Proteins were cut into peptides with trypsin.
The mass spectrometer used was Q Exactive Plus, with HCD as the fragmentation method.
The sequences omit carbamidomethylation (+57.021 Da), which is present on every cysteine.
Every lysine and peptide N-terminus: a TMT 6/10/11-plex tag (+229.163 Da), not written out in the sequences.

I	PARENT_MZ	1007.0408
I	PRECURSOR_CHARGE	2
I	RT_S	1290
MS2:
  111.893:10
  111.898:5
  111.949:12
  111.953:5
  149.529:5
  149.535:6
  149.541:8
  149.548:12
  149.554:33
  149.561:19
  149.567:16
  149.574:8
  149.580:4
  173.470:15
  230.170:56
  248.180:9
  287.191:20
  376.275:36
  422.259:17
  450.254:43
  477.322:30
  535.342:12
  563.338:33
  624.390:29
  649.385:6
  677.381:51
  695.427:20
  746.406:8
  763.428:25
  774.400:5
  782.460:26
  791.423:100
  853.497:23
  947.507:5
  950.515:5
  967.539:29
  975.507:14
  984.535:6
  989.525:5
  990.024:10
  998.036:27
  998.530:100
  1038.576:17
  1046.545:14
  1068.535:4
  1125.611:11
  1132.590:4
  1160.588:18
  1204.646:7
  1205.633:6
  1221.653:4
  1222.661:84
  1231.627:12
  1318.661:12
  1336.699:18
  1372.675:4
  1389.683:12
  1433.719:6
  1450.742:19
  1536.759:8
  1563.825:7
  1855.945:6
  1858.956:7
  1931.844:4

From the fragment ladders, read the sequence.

The 2+ precursor at m/z 1007.0408 corresponds to a neutral mass of 2012.067 Da.

The y-ion series, read from the C-terminus, with a start of 19.018 (water plus a proton):
y1 376.275: +357.257 = K(+229.16)
y2 477.322: +101.047 = T
y3 624.390: +147.068 = F
y4 695.427: +71.037 = A
y5 782.460: +87.033 = S
y6 853.497: +71.037 = A
y7 967.539: +114.042 = N
y8 1038.576: +71.037 = A
y9 1125.611: +87.035 = S
y10 1222.661: +97.050 = P
y11 1336.699: +114.038 = N
y12 1450.742: +114.043 = N
y13 1563.825: +113.083 = L/I
End of the y ladder to MH+: 449.25 = a gap that could be G + Y, after taking off the terminal +229.16

Start at 1.007 (a proton) and follow the b series from the N-terminus:
b1 287.191: +286.184 = G with the terminal +229.16
b2 450.254: +163.063 = Y
b3 563.338: +113.084 = L/I
b4 677.381: +114.043 = N
b5 791.423: +114.042 = N
b7 975.507: +184.084 = a gap that could be P + S
b8 1046.545: +71.038 = A
b9 1160.588: +114.043 = N
b10 1231.627: +71.039 = A
b11 1318.661: +87.034 = S
b12 1389.683: +71.022 = A
b13 1536.759: +147.076 = F
From the last b ion to the whole peptide (MH+, less water): 458.30 = a gap that could be K(+229.16) + T

Peptide match GYLNNPSANASAFTK; calc. mass 2012.073 Da. The steps do not tell L from I, so the letters chosen there are not shown by the ladders.

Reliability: firm
Fragment annotation:
cleaved tag: 230.170
b1: 287.191
y1: 376.275
a2: 422.259
b2: 450.254
y2: 477.322
a3: 535.342
b3: 563.338
y3: 624.390
a4: 649.385
b4: 677.381
y4: 695.427
a5: 763.428
b5-NH3: 774.400
y5: 782.460
b5: 791.423
y6: 853.497
a7: 947.507
y7-NH3: 950.515
y7: 967.539
b7: 975.507
precursor-H2O^2: 998.036
precursor-NH3^2: 998.530
y8: 1038.576
b8: 1046.545
y9: 1125.611
a9: 1132.590
b9: 1160.588
y10-H2O: 1204.646
y10-NH3: 1205.633
y10: 1222.661
b10: 1231.627
b11: 1318.661
y11: 1336.699
b12-NH3: 1372.675
b12: 1389.683
y12-NH3: 1433.719
y12: 1450.742
b13: 1536.759
y13: 1563.825